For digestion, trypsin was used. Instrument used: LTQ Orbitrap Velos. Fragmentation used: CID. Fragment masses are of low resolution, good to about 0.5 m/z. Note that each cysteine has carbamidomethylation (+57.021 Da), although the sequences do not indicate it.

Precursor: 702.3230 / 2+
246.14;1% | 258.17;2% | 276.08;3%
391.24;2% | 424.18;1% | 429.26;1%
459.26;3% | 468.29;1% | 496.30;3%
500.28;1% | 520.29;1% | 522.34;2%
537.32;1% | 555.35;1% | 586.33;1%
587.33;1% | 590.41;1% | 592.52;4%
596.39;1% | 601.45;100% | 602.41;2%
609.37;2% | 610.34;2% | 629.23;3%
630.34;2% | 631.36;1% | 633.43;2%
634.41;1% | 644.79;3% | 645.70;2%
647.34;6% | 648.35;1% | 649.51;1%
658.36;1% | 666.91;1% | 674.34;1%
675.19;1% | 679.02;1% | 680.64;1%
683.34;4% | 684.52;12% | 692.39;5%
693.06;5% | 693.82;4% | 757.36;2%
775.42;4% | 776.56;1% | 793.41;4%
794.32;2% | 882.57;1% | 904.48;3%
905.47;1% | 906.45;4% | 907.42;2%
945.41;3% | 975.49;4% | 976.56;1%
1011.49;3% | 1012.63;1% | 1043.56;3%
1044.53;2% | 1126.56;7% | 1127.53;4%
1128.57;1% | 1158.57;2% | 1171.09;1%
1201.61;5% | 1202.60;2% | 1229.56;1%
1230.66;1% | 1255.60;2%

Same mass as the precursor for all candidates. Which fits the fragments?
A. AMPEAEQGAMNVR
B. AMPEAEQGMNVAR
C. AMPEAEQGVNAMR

Option B. b and y ions matched to peaks: 13 for A, 17 for B and 13 for C.

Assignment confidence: 0.99
Identified fragments:
ion	m/z
y4	459.26
y11 2+	601.45
b6	629.23
y6	647.34
y6 iso1	648.35
b7	757.36
y7	775.42
y7 iso1	776.56
y8	904.48
y8 iso1	905.47
b9	945.41
y9	975.49
y9 iso1	976.56
b11	1158.57
y11	1201.61
y11 iso1	1202.60